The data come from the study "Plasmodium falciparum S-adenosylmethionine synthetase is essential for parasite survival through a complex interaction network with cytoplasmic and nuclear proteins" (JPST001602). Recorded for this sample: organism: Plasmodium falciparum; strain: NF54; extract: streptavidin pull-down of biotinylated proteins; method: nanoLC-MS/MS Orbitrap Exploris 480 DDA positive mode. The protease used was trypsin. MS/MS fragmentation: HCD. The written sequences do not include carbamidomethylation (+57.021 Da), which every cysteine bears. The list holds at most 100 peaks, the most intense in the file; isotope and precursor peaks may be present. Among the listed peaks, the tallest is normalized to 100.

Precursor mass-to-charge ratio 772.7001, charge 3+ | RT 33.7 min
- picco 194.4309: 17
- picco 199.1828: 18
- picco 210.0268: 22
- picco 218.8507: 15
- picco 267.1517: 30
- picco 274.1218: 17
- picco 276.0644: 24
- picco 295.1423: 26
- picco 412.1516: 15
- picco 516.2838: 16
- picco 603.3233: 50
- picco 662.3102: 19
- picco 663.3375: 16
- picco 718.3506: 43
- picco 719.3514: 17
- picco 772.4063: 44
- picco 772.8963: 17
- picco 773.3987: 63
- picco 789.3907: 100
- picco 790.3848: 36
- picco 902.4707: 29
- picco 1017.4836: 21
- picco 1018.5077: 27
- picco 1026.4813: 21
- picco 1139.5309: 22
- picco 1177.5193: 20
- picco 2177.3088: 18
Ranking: {"FFSNKCEILCDIADSNLGGR": "90%"}
Calculated mass: 2315.0675 Da | Matched intensity: 54% | Measured neutral mass: 2315.078 Da | Stretches of unproven order: S3-I8, N16-R20
Assignments:
m/z 789.3907: y8
m/z 603.3233: y6
m/z 718.3506: y7
m/z 267.1517: a2
m/z 902.4707: y9
m/z 295.1423: b2
m/z 276.0644: internal CD
m/z 1026.4813: b8
m/z 1017.4836: y10
m/z 1177.5193: y11
m/z 274.1218: internal LC
m/z 719.3514: y7+i
m/z 516.2838: y5